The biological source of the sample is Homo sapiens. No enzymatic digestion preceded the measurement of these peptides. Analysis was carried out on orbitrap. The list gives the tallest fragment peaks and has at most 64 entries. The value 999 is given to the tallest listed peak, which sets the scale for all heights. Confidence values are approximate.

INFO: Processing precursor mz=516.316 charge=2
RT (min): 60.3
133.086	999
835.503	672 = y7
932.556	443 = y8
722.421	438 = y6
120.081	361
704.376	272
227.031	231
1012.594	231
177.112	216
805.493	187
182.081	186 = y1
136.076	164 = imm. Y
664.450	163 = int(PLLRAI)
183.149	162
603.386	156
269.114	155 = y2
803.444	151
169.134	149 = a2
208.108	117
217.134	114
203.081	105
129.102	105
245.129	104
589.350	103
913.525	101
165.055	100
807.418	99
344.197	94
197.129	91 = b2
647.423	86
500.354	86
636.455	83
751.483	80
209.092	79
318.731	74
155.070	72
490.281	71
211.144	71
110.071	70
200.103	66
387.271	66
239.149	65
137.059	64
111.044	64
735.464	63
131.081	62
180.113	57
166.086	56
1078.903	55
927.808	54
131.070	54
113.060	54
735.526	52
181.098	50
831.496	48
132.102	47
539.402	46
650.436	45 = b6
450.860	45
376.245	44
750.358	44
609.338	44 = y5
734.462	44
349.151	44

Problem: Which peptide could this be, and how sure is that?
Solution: {"VPLLRAISY": "almost certain"}

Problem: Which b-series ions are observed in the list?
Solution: b2 and b6.